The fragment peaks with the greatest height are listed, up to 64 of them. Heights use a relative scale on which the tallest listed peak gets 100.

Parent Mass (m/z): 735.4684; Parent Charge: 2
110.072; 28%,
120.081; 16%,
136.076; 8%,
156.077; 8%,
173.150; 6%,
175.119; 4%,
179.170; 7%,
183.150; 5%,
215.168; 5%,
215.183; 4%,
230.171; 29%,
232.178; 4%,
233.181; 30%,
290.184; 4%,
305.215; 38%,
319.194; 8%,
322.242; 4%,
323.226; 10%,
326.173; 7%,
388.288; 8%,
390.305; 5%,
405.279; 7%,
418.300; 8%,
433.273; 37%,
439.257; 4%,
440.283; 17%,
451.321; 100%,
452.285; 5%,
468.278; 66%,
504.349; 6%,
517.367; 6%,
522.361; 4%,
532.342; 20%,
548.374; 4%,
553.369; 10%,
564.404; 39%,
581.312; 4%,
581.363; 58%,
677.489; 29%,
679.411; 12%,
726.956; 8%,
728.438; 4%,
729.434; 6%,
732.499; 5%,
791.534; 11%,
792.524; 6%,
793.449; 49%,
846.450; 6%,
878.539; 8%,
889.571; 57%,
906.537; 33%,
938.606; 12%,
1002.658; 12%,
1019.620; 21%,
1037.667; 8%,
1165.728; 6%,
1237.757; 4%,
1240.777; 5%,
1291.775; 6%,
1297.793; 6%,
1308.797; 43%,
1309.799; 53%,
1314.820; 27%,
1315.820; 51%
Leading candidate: [TMTpro]-YLPDIIK[TMTpro] (low); else [TMTpro]-QVFNLLK[TMTpro] (low)
More than one sequence is compatible with the scan.
Peak identities for the leading candidate:
110.072; 28% = unassigned,
120.081; 16% = unassigned,
136.076; 8% = Y immonium,
156.077; 8% = unassigned,
173.150; 6% = unassigned,
175.119; 4% = unassigned,
179.170; 7% = unassigned,
183.150; 5% = unassigned,
215.168; 5% = unassigned,
215.183; 4% = unassigned,
230.171; 29% = unassigned,
232.178; 4% = unassigned,
233.181; 30% = unassigned,
290.184; 4% = unassigned,
305.215; 38% = intact tag,
319.194; 8% = unassigned,
322.242; 4% = unassigned,
323.226; 10% = unassigned,
326.173; 7% = internal LPD,
388.288; 8% = unassigned,
390.305; 5% = unassigned,
405.279; 7% = unassigned,
418.300; 8% = unassigned,
433.273; 37% = unassigned,
439.257; 4% = internal LPDI,
440.283; 17% = a1,
451.321; 100% = y1,
452.285; 5% = unassigned,
468.278; 66% = b1,
504.349; 6% = unassigned,
517.367; 6% = unassigned,
522.361; 4% = unassigned,
532.342; 20% = unassigned,
548.374; 4% = unassigned,
553.369; 10% = a2,
564.404; 39% = y2,
581.312; 4% = unassigned,
581.363; 58% = b2,
677.489; 29% = y3,
679.411; 12% = unassigned,
726.956; 8% = precursor-NH3++,
728.438; 4% = unassigned,
729.434; 6% = unassigned,
732.499; 5% = unassigned,
791.534; 11% = unassigned,
792.524; 6% = y4,
793.449; 49% = b4,
846.450; 6% = unassigned,
878.539; 8% = a5,
889.571; 57% = y5,
906.537; 33% = b5,
938.606; 12% = unassigned,
1002.658; 12% = y6,
1019.620; 21% = b6,
1037.667; 8% = unassigned,
1165.728; 6% = unassigned,
1237.757; 4% = unassigned,
1240.777; 5% = unassigned,
1291.775; 6% = unassigned,
1297.793; 6% = unassigned,
1308.797; 43% = unassigned,
1309.799; 53% = unassigned,
1314.820; 27% = unassigned,
1315.820; 51% = unassigned

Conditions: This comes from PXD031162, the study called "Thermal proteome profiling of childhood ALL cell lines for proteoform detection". This one is from Homo sapiens. Experimental condition: material: cells; health: childhood B cell precursor acute lymphoblastic leukemia; extract: soluble protein after heat treatment; fraction: 55. The proteins had been digested by trypsin. The mass spectrometer used was Q Exactive HF, with HCD as the fragmentation method.